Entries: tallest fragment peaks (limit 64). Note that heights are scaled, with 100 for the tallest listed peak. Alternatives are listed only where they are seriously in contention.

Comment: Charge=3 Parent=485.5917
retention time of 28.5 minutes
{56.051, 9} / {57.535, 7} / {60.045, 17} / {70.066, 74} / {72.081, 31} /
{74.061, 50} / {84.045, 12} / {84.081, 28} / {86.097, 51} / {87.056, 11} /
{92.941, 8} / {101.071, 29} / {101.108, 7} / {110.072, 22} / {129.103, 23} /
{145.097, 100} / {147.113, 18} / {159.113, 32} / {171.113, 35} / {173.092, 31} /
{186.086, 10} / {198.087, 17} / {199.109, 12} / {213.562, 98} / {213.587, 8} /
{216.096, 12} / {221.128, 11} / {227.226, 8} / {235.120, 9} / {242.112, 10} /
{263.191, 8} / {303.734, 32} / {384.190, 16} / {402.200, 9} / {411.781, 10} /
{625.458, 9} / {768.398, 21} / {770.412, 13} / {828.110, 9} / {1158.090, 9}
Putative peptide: TASVNTIPHSTGAAK
Conf.: fairly high, 90%
Could also be: none found
Mods: none | Monoisotopic mass: 1453.7525 Da | Precursor error: +0.5 ppm | Share of listed intensity explained: 58% | Cleavages seen: 4 of 14 | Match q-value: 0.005 | Species: Fructobacillus tropaeoli | Measured neutral mass: 1453.753 Da
Fragment annotation:
60.045 → imm(S)
70.066 → imm(P)
72.081 → imm(V)
74.061 → y1 2+
84.081 → imm(K-NH3)
86.097 → imm(L/I)
87.056 → imm(N)
101.108 → imm(K)
110.072 → imm(H)
129.103 → y1-H2O
145.097 → y3 2+
147.113 → y1
173.092 → b2
198.087 → internal NT-H2O
216.096 → internal NT
235.120 → internal PH
242.112 → b3-H2O
402.200 → internal SVNT
768.398 → y8

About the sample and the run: The analysed material came from Fructobacillus tropaeoli. Sample conditions: strain: CRL 2034; material: cell-free extract; medium: MRSf; time: 24 h growth; extract: size-exclusion chromatography selenium peak fraction, trypsin digest. The proteins underwent trypsin digestion. Instrument: Q Exactive HF; fragmentation: HCD.